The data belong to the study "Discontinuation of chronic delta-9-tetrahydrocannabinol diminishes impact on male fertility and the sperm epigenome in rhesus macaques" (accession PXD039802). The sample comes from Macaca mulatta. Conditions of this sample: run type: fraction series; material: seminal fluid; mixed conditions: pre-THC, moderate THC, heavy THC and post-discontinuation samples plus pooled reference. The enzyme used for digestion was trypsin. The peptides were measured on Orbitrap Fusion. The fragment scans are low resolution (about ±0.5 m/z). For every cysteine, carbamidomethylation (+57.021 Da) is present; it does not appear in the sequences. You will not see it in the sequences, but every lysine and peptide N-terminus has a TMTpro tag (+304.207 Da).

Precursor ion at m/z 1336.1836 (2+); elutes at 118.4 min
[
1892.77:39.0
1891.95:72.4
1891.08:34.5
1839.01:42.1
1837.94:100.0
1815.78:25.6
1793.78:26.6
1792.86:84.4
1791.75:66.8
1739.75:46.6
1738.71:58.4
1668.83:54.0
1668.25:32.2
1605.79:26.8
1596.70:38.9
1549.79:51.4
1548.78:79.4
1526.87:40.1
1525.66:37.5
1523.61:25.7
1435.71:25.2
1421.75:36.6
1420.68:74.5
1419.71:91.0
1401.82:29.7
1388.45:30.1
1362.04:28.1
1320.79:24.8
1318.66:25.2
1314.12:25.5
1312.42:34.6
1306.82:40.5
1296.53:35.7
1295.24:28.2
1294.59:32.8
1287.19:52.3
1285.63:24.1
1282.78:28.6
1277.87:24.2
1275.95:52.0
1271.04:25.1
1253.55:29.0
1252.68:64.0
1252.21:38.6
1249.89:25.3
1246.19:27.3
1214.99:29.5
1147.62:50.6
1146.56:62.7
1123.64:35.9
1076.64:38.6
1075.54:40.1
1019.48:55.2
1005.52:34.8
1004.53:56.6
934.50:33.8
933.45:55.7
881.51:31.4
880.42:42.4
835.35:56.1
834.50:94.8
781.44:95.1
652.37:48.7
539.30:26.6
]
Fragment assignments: 834.50 = y8, 933.45 = y9 +V, 1004.53 = y10 +A, 1075.54 = y11 +A, 1146.56 = y12 +A, 1275.95 = y13 +E, 1419.71 = y15 +GS, 1548.78 = y16 +E, 1791.75 = y18 +NE, 1891.08 = y19 +V, 539.30 = b2 +SF, 652.37 = b3 +L, 781.44 = b4 +E, 880.42 = b5 +V, 1123.64 = b7 +NE, 1252.68 = b8 +E, 1525.66 = b11 +GSE, 1596.70 = b12 +A, 1738.71 = b14 +AA, 1837.94 = b15 +V, 1401.82 = y15-H2O, 835.35 = y8 iso1, 934.50 = y9 iso1, 1005.52 = y10 iso1, 1147.62 = y12 iso1, 1253.55 = b8 iso1, 1420.68 = y15 iso1, 1549.79 = y16 iso1, 1739.75 = b14 iso1, 1792.86 = y18 iso1, 1839.01 = b15 iso1
Suggested sequence: SFLEVNEEGSEAAAVSGMIAISR (confidence 0.99)
PTMs: only the fixed ones | Elemental formula: C108[13C]7H188N28[15N]2O40S | Calculated mass: 2670.3495 Da | Explained intensity: 61% | Bonds covered: 12 of 22 | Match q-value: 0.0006 | Taxon: Macaca mulatta